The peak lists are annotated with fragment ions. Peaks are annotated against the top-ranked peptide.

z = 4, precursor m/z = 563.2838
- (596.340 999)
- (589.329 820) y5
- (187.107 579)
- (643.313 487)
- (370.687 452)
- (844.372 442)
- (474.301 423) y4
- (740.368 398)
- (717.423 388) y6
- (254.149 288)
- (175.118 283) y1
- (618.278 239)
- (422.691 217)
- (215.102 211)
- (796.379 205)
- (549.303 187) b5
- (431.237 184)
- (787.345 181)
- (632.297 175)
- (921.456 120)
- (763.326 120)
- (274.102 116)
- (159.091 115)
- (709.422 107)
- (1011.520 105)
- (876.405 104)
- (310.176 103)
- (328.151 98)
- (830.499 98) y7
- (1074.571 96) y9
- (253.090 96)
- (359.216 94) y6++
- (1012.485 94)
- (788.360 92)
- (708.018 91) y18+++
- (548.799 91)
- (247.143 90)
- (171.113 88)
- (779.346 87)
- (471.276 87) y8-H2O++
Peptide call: KYGLSHDHTHDEIKDTVVR, probability 90%
Modifications: none
Formula: C97H152N30O32
Theoretical neutral mass: 2249.1189 Da
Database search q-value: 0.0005
From protein: Zinc-regulated transporter 1 (ZRT1, P32804)
Position in protein: 154-172
Neutral mass: 2249.106 Da
Residues whose order the peaks leave open: Y2-S5, H6-H10, D11-E12, T16-V18

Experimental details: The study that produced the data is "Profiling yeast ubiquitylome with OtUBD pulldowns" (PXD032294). Sample origin: Saccharomyces cerevisiae. The sample: material: whole cell lysate, affinity pulldown eluate; medium: YPD; time: mid-exponential phase. Enzymatic digestion was performed using trypsin. Measured on Q Exactive.